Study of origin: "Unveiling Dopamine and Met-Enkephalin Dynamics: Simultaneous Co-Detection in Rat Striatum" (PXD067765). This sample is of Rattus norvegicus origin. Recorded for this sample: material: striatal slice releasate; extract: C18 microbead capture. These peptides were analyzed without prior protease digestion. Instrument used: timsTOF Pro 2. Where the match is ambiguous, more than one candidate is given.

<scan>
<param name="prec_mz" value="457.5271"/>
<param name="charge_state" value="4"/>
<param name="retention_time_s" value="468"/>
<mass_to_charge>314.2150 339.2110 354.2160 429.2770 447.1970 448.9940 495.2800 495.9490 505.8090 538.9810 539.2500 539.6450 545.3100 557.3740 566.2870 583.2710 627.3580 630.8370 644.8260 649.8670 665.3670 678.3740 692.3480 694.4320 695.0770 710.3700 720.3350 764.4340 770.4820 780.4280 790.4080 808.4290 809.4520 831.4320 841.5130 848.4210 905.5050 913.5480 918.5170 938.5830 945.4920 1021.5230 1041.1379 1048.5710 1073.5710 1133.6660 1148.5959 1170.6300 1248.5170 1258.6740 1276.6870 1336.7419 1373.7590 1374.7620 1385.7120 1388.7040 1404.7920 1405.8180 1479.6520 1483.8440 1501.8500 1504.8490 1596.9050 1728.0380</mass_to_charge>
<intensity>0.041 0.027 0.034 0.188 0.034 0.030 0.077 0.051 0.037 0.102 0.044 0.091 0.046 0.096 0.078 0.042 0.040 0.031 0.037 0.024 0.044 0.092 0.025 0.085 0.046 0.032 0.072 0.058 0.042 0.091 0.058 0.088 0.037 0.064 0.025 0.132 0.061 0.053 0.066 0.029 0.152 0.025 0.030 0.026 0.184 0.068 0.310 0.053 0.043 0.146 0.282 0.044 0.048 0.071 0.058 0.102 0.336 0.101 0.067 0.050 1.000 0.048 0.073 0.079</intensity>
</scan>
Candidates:
1) VLLPKKTESHHKPKGK, 99%
Modifications: none; Molecular formula: C83H143N25O21; Mass error: -5.3 ppm; Intensity explained: 55%; Cleavages seen: 10 of 15; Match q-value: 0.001; Precursor neutral mass: 1826.079 Da
Peak annotations: {"1501.8500": "y(13)", "1404.7920": "y(12)", "1148.5959": "y(10)", "1276.6870": "y(11)", "429.2770": "y(4)", "1258.6740": "y(11)-18", "538.9810": "y(14)^3", "1405.8180": "y(12) 13C", "557.3740": "y(5)", "694.4320": "y(6)", "1728.0380": "y(15)", "566.2870": "y(10)-17^2", "1596.9050": "y(14)-18", "1133.6660": "b(10)", "918.5170": "y(8)", "1483.8440": "y(13)-18", "314.2150": "y(3)-18", "627.3580": "b(11)-17^2", "339.2110": "y(6)-17^2"}